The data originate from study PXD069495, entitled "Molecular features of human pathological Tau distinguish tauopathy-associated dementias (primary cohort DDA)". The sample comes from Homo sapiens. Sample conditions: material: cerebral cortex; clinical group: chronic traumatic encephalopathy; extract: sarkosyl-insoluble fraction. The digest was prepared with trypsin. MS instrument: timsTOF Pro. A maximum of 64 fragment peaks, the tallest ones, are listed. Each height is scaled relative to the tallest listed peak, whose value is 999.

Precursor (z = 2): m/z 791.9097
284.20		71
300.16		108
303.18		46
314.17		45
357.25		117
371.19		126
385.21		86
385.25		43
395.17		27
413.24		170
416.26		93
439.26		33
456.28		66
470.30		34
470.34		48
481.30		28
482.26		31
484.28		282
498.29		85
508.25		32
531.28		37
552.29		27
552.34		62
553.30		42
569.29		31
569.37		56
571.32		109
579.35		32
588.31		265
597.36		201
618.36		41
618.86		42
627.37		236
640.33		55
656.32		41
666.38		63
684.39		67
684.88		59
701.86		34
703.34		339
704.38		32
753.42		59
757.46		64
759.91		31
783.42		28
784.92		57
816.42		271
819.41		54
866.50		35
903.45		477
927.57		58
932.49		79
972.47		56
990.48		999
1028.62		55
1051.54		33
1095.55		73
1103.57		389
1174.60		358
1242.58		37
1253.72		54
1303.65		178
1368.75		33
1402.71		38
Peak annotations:
- 704.38: y6
- 759.91: prec-CH4SO++
- 819.41: y7
- 932.49: y8
- 1095.55: y9
- 1242.58: y10
Matches:
  LNLM(+15.99)YIDSIDLEK [0.90]
Modified residues: oxidation on M4; Precursor mass error: +5.6 ppm; Bonds covered: 5 of 12; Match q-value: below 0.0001; From protein: CTP synthase 2 (CTPS2, Q9NRF8); Species: Homo sapiens